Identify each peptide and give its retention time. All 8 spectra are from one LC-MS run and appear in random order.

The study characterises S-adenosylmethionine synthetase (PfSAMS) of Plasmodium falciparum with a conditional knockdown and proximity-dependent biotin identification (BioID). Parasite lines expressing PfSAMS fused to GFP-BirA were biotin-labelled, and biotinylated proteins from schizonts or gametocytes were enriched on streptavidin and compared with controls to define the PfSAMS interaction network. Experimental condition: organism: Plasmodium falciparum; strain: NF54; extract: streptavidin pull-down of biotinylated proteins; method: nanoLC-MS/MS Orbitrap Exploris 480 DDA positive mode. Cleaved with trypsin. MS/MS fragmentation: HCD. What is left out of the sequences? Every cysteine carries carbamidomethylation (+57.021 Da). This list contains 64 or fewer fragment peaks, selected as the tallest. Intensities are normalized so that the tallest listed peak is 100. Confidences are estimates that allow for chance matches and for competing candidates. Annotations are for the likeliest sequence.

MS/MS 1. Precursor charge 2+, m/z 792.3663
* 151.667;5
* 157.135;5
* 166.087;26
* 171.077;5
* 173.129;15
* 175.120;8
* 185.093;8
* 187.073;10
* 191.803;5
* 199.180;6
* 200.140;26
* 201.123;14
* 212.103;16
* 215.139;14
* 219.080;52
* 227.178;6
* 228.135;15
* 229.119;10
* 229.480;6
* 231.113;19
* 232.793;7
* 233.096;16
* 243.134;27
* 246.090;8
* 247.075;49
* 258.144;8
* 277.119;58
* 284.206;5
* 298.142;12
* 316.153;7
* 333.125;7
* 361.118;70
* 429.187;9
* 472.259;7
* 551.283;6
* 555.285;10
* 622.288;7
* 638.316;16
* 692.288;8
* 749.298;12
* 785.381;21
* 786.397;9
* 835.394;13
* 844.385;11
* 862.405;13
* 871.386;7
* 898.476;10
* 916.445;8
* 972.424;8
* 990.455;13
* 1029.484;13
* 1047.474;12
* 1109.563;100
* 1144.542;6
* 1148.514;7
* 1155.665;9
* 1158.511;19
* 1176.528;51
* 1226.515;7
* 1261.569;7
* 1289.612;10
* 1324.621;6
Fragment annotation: 166.09 is y1 | 1029.48 is y9 | 692.29 is b5 | 749.30 is b6 | 862.41 is b7 | 990.46 is b8 | 1047.47 is b9 | 1176.53 is b10 | 1289.61 is b11 | 277.12 is y2-H2O | 844.39 is b7-H2O | 972.42 is b8-H2O | 1158.51 is b10-H2O | 233.10 is a2
Top candidate: EMFFHGLQGELEF
Match probability: 99%
Probably co-isolated: DMNIPNIFSFEQK, 2+, precursor 791.89. Ions: 247.08 is b2 | 361.12 is b3 | 551.28 is y4 | 638.32 is y5 | 785.38 is y6 | 1109.56 is y9
RT (min): 40.9

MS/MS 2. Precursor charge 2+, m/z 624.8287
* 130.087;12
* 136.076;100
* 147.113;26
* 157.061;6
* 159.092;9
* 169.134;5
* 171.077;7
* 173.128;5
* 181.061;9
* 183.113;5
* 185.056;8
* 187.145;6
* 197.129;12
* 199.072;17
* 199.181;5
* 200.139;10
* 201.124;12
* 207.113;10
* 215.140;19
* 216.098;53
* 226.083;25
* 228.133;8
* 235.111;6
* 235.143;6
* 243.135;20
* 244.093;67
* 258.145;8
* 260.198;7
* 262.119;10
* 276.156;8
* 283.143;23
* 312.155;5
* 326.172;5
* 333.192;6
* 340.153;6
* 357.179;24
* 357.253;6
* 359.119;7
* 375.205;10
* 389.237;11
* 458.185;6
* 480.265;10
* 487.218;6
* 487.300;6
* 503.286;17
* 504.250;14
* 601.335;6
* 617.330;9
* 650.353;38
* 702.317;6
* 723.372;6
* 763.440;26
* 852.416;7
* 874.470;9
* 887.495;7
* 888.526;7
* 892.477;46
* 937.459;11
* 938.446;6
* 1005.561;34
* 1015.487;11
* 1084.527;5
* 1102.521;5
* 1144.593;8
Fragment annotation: 147.11 is y1 | 276.16 is y2 | 389.24 is y3 | 503.29 is y4 | 650.35 is y5 | 763.44 is y6 | 892.48 is y7 | 1005.56 is y8 | 244.09 is b2 | 357.18 is b3 | 130.09 is y1-NH3 | 258.15 is y2-H2O | 874.47 is y7-H2O | 226.08 is b2-H2O | 340.15 is b3-NH3 | 1084.53 is b9-H2O | 216.10 is a2 | 200.14 is internal NL-CO | 215.14 is internal EI-CO | 228.13 is internal NL | 243.14 is internal EI | 262.12 is internal FN | 375.21 is internal IFN | 504.25 is internal EIFN
Top candidate: NEIEIFNLEK
Match probability: 99%
RT (min): 33.2

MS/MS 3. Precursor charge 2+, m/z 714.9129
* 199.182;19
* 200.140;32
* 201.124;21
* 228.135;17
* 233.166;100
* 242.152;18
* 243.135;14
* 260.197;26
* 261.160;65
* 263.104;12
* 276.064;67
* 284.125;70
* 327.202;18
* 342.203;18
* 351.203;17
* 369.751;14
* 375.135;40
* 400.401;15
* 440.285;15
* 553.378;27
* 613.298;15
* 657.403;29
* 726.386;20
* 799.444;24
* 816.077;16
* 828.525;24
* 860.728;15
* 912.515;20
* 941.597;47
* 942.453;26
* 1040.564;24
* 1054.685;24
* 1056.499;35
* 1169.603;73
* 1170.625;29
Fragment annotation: 828.53 is y7 | 941.60 is y8 | 1054.69 is y9 | 657.40 is y11 2+ | 276.06 is b2 | 375.14 is b3 | 1040.56 is b9 | 327.20 is internal LNV | 440.29 is internal LLNV
Top candidate: DCVILLNVLIEK
Match probability: 99%
Probably co-isolated: LFLNTDIFDGFK, 2+, precursor 715.37. Ions: 261.16 is b2 | 351.20 is y3 | 613.30 is y5 | 726.39 is y6 | 942.45 is y8 | 1056.50 is y9
RT (min): 43.1

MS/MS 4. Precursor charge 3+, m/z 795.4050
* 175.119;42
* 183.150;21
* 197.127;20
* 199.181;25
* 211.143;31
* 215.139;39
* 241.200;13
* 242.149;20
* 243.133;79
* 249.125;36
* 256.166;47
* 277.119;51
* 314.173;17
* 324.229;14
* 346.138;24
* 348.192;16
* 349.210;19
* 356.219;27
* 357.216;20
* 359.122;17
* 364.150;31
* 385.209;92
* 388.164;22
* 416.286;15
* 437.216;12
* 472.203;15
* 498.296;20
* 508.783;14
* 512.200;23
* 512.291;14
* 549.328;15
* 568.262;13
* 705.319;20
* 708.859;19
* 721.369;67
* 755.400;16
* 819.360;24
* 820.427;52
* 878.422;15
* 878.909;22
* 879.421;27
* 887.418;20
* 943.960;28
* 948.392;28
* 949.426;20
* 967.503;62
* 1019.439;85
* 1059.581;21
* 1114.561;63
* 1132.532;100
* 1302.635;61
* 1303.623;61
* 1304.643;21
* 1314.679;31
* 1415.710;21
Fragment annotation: 175.12 is y1 | 437.22 is y3 | 568.26 is y4 | 705.32 is y5 | 819.36 is y6 | 948.39 is y7 | 1019.44 is y8 | 1132.53 is y9 | 1302.64 is y11 | 1415.71 is y12 | 887.42 is y15 2+ | 943.96 is y16 2+ | 256.17 is b3 | 385.21 is b4 | 498.30 is b5 | 878.42 is y15-H2O 2+ | 878.91 is y15-NH3 2+ | 357.22 is a4 | 314.17 is internal ALE | 356.22 is internal LEI | 359.12 is internal QDD | 472.20 is internal IQDD
Top candidate: AALEIIQDDLGILAENHMFDR
Match probability: 99%
RT (min): 44.7

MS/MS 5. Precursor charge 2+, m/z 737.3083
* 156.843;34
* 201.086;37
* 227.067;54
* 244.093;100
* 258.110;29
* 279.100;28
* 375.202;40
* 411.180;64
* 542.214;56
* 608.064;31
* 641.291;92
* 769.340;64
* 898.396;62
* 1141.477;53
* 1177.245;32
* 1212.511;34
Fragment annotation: 411.18 is b3 | 542.21 is b4 | 641.29 is b5 | 769.34 is b6 | 898.40 is b7 | 1141.48 is b9 | 1212.51 is b10 | 244.09 is y2-H2O | 201.09 is internal AE | 258.11 is internal QE
Top candidate: LHCMVQEQDAEN
Match probability: 99%
RT (min): 17.4

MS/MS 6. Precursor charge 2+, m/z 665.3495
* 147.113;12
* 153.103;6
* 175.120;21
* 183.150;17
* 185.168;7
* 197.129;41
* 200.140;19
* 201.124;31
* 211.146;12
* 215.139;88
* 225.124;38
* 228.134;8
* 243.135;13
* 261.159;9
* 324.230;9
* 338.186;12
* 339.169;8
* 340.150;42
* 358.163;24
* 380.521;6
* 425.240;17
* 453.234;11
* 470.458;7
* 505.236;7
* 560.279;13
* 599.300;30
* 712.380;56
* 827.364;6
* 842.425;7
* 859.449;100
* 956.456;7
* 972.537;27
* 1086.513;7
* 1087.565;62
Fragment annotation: 175.12 is y1 | 338.19 is y2 | 599.30 is y4 | 712.38 is y5 | 859.45 is y6 | 972.54 is y7 | 1087.57 is y8 | 243.14 is b2 | 358.16 is b3 | 842.43 is y6-NH3 | 225.12 is b2-H2O | 340.15 is b3-H2O | 453.23 is b4-H2O | 215.14 is a2 | 200.14 is internal LN-CO | 228.13 is internal LN | 261.16 is internal IF
Top candidate: EIDIFLNFYR
Match probability: 99%
RT (min): 41.8

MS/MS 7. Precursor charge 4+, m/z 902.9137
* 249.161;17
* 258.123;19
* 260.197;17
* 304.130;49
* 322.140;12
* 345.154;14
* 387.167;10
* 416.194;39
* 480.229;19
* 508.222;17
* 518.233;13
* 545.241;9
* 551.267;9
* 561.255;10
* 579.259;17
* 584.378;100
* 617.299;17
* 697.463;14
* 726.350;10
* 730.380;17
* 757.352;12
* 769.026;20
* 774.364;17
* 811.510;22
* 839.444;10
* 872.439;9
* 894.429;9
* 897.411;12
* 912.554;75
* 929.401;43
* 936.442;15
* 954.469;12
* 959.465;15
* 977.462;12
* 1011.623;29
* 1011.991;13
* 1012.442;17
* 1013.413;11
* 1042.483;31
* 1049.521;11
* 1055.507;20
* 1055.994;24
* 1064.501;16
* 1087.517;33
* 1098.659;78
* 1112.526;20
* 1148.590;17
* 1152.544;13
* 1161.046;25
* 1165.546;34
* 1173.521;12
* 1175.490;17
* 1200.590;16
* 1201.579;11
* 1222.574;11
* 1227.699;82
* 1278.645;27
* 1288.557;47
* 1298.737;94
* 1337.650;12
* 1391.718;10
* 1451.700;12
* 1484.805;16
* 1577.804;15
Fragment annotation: 518.23 is y4 | 617.30 is y5 | 730.38 is y6 | 959.47 is y8 | 480.23 is y8 2+ | 1087.52 is y9 | 1200.59 is y10 | 1337.65 is y11 | 1451.70 is y12 | 726.35 is y12 2+ | 839.44 is y14 2+ | 954.47 is y16 2+ | 1011.99 is y17 2+ | 1055.51 is y18 2+ | 1112.53 is y19 2+ | 1161.05 is y20 2+ | 774.36 is y20 3+ | 757.35 is b6 | 929.40 is b8 | 1042.48 is b9 | 1173.52 is b10 | 1288.56 is b11 | 387.17 is y3-NH3 | 1152.54 is y20-NH3 2+ | 249.16 is a2
Top candidate: IYDIHDGDIMDPNSDDDIINHIQNDIVNNDR
Match probability: 99%
Probably co-isolated: YSAWAESVTNLPQVIK, 2+, precursor 903.48. Ions: 260.20 is y2 | 322.14 is b3 | 508.22 is b4 | 579.26 is b5 | 584.38 is y5 | 697.46 is y6 | 811.51 is y7 | 912.55 is y8 | 1011.62 is y9 | 1098.66 is y10 | 1222.57 is b11 | 1227.70 is y11 | 1298.74 is y12 | 1484.81 is y13
RT (min): 36.6

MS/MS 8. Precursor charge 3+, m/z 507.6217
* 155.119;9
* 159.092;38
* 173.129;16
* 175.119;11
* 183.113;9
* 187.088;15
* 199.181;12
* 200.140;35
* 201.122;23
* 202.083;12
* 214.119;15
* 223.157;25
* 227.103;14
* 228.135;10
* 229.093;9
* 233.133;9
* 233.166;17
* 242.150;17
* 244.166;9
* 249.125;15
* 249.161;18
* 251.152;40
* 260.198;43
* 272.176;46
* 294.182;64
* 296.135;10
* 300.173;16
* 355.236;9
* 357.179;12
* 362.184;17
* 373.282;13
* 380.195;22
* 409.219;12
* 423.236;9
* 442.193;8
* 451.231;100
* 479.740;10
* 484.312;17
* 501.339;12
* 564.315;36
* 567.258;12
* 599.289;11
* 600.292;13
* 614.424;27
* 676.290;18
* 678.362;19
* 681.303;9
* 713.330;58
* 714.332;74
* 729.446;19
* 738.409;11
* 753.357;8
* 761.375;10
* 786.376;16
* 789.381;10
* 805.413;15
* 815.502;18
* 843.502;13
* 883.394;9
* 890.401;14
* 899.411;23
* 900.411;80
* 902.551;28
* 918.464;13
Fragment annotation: 260.20 is y2 | 373.28 is y3 | 501.34 is y4 | 614.42 is y5 | 729.45 is y6 | 843.50 is y7 | 251.15 is b2 | 380.20 is b3 | 451.23 is b4 | 564.32 is b5 | 678.36 is b6 | 484.31 is y4-NH3 | 362.18 is b3-H2O | 890.40 is b8-NH3 | 223.16 is a2 | 423.24 is a4 | 355.24 is internal IQI | 357.18 is internal DIQ
Top candidate: HIEAINNDIQIIK
Match probability: 99%
RT (min): 28.2